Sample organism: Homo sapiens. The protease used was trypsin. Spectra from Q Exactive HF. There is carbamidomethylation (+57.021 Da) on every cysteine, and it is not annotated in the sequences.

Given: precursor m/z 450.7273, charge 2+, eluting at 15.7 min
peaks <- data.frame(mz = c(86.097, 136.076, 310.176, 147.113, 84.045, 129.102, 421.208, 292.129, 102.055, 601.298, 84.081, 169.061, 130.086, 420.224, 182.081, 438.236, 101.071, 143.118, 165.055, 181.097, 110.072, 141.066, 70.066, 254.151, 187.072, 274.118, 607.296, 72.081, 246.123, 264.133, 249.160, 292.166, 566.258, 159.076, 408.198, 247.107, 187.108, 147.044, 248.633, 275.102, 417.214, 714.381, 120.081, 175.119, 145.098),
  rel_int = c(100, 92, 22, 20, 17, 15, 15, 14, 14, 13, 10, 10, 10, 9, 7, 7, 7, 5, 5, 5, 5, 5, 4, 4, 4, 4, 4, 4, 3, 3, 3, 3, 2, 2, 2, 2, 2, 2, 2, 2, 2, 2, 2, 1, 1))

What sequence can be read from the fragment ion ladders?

Neutral mass 899.440 Da (precursor m/z 450.7273, 2+).

The y-ion series, read from the C-terminus, with a start of 19.018 (water plus a proton):
y1 147.113: +128.095 = K
y2 310.176: +163.063 = Y
y3 438.236: +128.060 = Q
y4 601.298: +163.062 = Y
y5 714.381: +113.083 = L/I
Remaining mass between the last y ion and MH+: 186.07 = a gap that fits W, or A + D, or E + G (order open)

Result: [186.07 Da]LYQYK, incomplete where a mass is shown. L stands for leucine or isoleucine, which have the same mass.

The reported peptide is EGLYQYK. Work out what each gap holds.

186.07 = EG (calculated 186.064)
Whole peptide: calculated 899.439 Da, measured 899.440.

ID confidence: 99%
Ion assignments: 84.05 = imm E-H2O, 84.08 = imm K-NH3, 86.10 = imm L/I, 101.07 = imm Q, 102.06 = a1, 129.10 = y1-H2O, 130.09 = y1-NH3, 136.08 = imm Y, 147.11 = y1, 159.08 = a2, 169.06 = b2-H2O, 187.07 = b2, 264.13 = int. YQ-CO, 292.13 = int. YQ, 292.17 = y2-H2O, 310.18 = y2, 420.22 = y3-H2O, 421.21 = y3-NH3, 438.24 = y3, 601.30 = y4, 714.38 = y5